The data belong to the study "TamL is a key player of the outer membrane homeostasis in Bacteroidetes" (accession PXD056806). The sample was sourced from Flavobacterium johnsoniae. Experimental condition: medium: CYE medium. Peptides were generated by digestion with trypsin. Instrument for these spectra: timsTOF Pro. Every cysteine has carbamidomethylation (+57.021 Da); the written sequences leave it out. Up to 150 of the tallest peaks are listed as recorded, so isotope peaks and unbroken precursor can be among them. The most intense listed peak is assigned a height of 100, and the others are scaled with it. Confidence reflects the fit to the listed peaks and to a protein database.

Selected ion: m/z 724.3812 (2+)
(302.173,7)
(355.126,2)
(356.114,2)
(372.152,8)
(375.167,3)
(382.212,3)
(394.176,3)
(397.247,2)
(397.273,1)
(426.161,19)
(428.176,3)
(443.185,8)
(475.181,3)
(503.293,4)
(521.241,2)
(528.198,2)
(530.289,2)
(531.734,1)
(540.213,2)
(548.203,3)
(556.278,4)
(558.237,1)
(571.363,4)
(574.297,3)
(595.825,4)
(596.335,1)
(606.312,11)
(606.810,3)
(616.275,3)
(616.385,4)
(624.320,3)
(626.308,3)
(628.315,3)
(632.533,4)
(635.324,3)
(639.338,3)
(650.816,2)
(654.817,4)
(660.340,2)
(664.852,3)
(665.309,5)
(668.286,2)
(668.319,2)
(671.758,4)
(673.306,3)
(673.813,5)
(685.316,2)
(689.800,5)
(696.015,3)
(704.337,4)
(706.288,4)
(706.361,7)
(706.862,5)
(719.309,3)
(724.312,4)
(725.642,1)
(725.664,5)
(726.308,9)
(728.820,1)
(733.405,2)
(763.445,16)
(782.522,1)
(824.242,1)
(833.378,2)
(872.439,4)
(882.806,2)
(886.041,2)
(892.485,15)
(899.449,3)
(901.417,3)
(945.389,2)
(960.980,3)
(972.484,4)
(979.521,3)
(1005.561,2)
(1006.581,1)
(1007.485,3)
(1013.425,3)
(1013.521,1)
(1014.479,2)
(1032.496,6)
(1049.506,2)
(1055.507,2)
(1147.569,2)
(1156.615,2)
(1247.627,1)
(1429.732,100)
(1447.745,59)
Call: QENAIEFNQVKK - 0.99
Molecular formula: C63H102N18O21
Share of listed intensity explained: 32%
Ion assignments: 355.126 -> b3-NH3 | 372.152 -> b3 | 426.161 -> b4-NH3 | 443.185 -> b4 | 503.293 -> y8(2+) | 530.289 -> y9-NH3(2+) | 556.278 -> b5 | 595.825 -> y10(2+) | 616.385 -> y5 | 660.340 -> y11(2+) | 668.286 -> b6-NH3 | 685.316 -> b6 | 763.445 -> y6 | 892.485 -> y7 | 1005.561 -> y8 | 1447.745 -> parent